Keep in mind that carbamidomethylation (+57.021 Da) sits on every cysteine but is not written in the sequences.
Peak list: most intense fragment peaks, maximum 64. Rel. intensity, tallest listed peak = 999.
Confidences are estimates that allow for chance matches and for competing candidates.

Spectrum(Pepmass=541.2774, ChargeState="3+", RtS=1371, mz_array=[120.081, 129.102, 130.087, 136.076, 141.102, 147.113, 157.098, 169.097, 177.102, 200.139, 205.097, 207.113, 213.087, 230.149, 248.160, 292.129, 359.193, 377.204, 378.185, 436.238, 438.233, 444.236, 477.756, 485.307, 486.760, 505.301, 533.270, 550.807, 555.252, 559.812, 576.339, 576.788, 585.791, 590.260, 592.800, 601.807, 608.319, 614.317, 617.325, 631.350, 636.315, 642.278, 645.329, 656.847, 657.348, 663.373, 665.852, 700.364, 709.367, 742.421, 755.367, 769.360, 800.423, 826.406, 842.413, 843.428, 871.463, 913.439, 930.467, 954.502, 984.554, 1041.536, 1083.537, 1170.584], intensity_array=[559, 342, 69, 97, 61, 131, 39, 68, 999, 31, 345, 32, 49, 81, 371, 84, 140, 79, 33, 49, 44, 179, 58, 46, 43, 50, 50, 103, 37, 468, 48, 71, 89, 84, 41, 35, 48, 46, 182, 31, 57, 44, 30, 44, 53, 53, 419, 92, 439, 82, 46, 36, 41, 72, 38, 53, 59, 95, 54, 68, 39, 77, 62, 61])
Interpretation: GFSPDARDLSAKETK
Probability: 0.99
Explained intensity: 73%
Backbone bonds with an ion: 10 of 14
Observed mass: 1620.810 Da
Fragment annotation: Imm-F 120.081; y1-H2O 129.102; y1-NH3 130.087; y1 147.113; a2 177.102; internal-AK 200.139; b2 205.097; internal-PD 213.087; y2-H2O 230.149; y2 248.160; b3 292.129; y3-H2O 359.193; y3 377.204; y12 3+ 444.236; y4 505.301; y10-H2O 2+ 550.807; internal-PDARD 555.252; y10 2+ 559.812; y5 576.339; y11-H2O 2+ 608.319; y11 2+ 617.325; y12-H2O 2+ 656.847; y12-H2O 2+ iso1 657.348; y6 663.373; y12 2+ 665.852; y13-H2O 2+ 700.364; y13 2+ 709.367

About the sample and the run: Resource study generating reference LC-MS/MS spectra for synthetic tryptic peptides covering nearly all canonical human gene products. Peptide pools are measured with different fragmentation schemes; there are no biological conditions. Sample conditions: run type: standard. The data were collected using HCD fragmentation. No biological sample was used; the peptides were synthesised.